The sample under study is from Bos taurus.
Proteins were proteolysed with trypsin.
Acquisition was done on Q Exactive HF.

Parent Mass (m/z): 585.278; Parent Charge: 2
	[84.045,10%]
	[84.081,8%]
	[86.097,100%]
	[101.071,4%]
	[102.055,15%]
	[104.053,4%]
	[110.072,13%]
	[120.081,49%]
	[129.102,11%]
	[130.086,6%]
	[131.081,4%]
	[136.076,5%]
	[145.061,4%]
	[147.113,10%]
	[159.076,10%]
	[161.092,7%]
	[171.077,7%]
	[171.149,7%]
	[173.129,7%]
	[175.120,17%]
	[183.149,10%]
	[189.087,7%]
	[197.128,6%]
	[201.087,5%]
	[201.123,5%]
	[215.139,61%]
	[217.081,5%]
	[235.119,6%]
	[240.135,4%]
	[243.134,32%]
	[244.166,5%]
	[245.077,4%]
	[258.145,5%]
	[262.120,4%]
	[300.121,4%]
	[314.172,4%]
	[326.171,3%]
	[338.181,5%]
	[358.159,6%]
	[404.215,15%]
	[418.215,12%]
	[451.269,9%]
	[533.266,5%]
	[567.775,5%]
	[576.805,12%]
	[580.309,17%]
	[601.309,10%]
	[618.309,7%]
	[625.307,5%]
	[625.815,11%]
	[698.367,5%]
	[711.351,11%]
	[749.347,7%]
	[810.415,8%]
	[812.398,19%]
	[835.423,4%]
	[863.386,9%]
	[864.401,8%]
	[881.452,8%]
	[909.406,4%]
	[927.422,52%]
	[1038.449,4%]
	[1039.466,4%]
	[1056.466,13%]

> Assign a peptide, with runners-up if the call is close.
LEDTMELYR, 99%

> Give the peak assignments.
imm(E-H2O) at 84.045, imm(L/I) at 86.097, imm(E) at 102.055, imm(M) at 104.053, imm(Y) at 136.076, y1 at 175.120, internal DT-CO at 189.087, a2 at 215.139, internal DT at 217.081, b2 at 243.134, internal ED at 245.077, y2 at 338.181, b3 at 358.159, y3 at 451.269, y4 at 580.309, y5 at 711.351, y6 at 812.398, y7-H2O at 909.406, y7 at 927.422, y8-H2O at 1038.449, y8 at 1056.466

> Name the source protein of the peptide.
Inositol hexakisphosphate and diphosphoinositol-pentakisphosphate kinase (PPIP5K2, A0A3Q1M2A3), residues 748 to 756.

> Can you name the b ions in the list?
b2 and b3.

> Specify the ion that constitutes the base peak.
Ion imm(L/I) is the peak at m/z 86.097: the immonium ion of leucine or isoleucine.

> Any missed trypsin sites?
Zero missed sites.